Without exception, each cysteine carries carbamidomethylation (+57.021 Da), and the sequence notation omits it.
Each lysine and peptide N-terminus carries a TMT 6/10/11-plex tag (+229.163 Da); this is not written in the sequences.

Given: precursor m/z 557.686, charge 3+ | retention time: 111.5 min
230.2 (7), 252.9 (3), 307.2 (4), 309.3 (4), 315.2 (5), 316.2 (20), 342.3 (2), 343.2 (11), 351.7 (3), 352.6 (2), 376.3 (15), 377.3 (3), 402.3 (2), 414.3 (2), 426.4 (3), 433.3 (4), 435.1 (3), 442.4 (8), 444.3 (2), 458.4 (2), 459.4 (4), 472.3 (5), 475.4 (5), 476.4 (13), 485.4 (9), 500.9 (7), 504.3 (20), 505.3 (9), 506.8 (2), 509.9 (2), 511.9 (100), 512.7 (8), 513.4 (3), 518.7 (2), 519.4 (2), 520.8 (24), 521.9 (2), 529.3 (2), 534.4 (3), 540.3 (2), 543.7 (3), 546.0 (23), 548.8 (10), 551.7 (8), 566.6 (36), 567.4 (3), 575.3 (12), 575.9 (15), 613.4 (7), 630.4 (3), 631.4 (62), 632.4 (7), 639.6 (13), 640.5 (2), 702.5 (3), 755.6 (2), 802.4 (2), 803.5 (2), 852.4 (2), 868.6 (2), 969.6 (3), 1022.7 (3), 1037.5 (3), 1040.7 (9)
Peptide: AIEVLLTAPTGK
Reliability: 99%
Runners-up: nothing close
Formula: C71[13C]8H137N15[15N]2O21; Theoretical neutral mass: 1670.0384 Da; Matched intensity: 56%; Bond coverage: 8 of 11; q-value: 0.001; Protein: DNA helicase B (HELB, Q8NG08); Position in protein: 531-542; Taxon: Homo sapiens; Measured neutral mass: 1670.036 Da; Stretches of unproven order: A1-I2, E3-L5
Interpreted peaks: 316.2 -> y_4(2+), 376.3 -> y_1, 377.3 -> y_1 iso1, 414.3 -> b_2, 433.3 -> y_2, 476.4 -> b_7-18(2+), 485.4 -> b_7(2+), 511.9 -> b_8-18(2+), 520.8 -> b_8(2+), 534.4 -> y_3, 551.7 -> parent-18(3+), 613.4 -> y_4-18, 631.4 -> y_4, 632.4 -> y_4 iso1, 639.6 -> b_11-18(2+), 702.5 -> y_5, 755.6 -> b_5, 803.5 -> y_6, 868.6 -> b_6, 969.6 -> b_7, 1022.7 -> b_8-18, 1040.7 -> b_8

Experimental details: Origin (species): Homo sapiens. Sample conditions: fraction: 2. Proteolysis was carried out with trypsin. Spectra were acquired by CID fragmentation; the instrument was Orbitrap Fusion Lumos. MS2 resolution: low (0.5 m/z tolerance).